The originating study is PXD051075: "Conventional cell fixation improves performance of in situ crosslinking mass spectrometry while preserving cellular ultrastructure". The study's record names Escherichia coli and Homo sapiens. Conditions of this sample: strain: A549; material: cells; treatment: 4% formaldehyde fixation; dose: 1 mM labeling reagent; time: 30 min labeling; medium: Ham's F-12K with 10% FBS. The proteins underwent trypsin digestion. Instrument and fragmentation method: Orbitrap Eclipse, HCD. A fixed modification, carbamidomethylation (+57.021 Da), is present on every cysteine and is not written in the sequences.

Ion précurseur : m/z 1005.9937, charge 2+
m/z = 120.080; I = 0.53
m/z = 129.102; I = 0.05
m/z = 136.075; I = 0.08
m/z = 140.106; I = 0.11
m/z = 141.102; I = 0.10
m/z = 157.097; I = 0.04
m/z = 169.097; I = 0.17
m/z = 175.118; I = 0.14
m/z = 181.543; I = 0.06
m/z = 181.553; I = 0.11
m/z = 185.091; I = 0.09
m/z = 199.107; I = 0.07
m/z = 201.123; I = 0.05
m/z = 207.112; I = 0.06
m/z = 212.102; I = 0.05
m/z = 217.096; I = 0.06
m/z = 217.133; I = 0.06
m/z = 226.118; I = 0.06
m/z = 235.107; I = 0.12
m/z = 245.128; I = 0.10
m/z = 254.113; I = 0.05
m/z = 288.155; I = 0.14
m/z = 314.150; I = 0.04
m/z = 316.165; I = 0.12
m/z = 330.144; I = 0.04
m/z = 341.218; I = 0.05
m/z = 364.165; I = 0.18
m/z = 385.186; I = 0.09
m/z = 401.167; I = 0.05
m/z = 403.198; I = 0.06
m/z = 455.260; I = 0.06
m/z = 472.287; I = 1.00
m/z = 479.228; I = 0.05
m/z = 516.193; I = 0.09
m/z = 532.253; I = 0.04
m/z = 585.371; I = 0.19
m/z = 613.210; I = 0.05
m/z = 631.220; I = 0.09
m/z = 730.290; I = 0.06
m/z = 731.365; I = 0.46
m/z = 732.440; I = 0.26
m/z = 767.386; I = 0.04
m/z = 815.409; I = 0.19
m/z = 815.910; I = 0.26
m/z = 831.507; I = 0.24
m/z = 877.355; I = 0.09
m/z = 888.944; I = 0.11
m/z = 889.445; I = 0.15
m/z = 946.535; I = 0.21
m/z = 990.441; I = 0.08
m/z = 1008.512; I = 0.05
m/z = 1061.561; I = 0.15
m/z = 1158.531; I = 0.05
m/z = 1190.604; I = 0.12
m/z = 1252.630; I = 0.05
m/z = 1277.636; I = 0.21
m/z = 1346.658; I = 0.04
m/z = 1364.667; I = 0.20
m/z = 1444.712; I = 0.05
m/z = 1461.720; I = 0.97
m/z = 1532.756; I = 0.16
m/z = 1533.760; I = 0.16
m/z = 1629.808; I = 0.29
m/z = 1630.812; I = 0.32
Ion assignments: 120.080 is imm(F) | 141.102 is internal PA-CO | 157.097 is internal PS-CO | 169.097 is internal PA | 175.118 is y1 | 185.091 is internal PS | 199.107 is internal PT | 201.123 is internal TV | 207.112 is a2 | 217.096 is b2-H2O | 217.133 is internal FP-CO | 235.107 is b2 | 245.128 is internal FP | 316.165 is internal FPA | 364.165 is b3-H2O | 401.167 is internal PSSE | 403.198 is internal SFPA | 455.260 is y4-NH3 | 472.287 is y4 | 479.228 is b4 | 516.193 is internal PSSED | 532.253 is b5-H2O | 585.371 is y5 | 631.220 is internal PSSEDD | 731.365 is y13^2+ | 732.440 is y6 | 815.409 is y15^2+ | 815.910 is y15^2+ isotope | 831.507 is y7 | 888.944 is y16^2+ | 889.445 is y16^2+ isotope | 946.535 is y8 | 1061.561 is y9 | 1190.604 is y10 | 1277.636 is y11 | 1346.658 is y12-H2O | 1364.667 is y12 | 1461.720 is y13 | 1532.756 is y14 | 1533.760 is y14 isotope | 1629.808 is y15 | 1630.812 is y15 isotope
Proposed peptides: {"FSFPAPSSEDDVFIPTVR": "99%"}
Mods: none
Molecular formula: C93H135N21O29
Calculated monoisotopic mass: 2009.9735 Da
Precursor error: -0.3 ppm
Share of listed intensity explained: 85%
Cleavages seen: 14 of 17
Taxon: Homo sapiens
Order taken from the database: F1-S2, P15-V17